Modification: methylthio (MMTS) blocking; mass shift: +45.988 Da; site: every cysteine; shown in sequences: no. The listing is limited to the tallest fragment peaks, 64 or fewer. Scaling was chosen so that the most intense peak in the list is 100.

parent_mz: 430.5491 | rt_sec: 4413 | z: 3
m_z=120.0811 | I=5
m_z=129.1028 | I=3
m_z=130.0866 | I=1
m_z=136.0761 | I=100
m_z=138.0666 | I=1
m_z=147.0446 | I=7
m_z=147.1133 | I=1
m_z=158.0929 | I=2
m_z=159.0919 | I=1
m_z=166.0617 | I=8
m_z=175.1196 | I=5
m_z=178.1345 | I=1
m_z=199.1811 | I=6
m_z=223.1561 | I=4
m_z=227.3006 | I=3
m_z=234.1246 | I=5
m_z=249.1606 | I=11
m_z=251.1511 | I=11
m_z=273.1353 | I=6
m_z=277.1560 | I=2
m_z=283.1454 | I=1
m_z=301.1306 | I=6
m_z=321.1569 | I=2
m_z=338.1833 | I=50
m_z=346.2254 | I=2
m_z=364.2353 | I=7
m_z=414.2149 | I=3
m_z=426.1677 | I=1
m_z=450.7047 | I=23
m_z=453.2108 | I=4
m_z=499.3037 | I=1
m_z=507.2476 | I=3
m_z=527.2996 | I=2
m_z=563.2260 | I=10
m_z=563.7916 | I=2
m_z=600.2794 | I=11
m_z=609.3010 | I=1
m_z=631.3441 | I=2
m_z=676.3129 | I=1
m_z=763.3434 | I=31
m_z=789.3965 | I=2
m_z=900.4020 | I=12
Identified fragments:
m/z 136.0761: imm Y
m/z 338.1833: y2
m/z 763.3434: y5
m/z 450.7047: y6^2+
m/z 900.4020: y6
m/z 249.1606: a2
m/z 600.2794: y4
m/z 251.1511: int. IH
m/z 563.2260: int. HYFD
m/z 364.2353: int. LIH
m/z 301.1306: int. HY
m/z 273.1353: int. HY-CO
m/z 120.0811: imm F
m/z 175.1196: y1
m/z 223.1561: int. IH-CO
m/z 453.2108: y3
m/z 507.2476: y7^2+
m/z 414.2149: int. IHY
m/z 321.1569: y2-NH3
m/z 563.7916: y8^2+
m/z 158.0929: y1-NH3
m/z 277.1560: b2
m/z 527.2996: b4
m/z 426.1677: int. YFD
m/z 499.3037: a4
Peptide: YLIHYFDYR (confidence 99%)
Molecular formula: C64H84N14O15 | Calculated monoisotopic mass: 1288.6241 Da | Precursor error: +1.1 ppm | Intensity explained: 87% | Bonds covered: 8 of 8 | Neutral mass: 1288.625 Da | Order not shown by the fragments: none

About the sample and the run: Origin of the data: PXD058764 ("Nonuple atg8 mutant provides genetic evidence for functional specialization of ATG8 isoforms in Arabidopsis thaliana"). The sample was obtained from Arabidopsis thaliana. The sample: strain: Col-0; material: seedlings, 7-day-old; extract: streptavidin pull-down of biotinylated proteins, on-bead trypsin digest. Enzymatic digestion was performed using trypsin. Which instrument and fragmentation? Orbitrap Exploris 480 and HCD.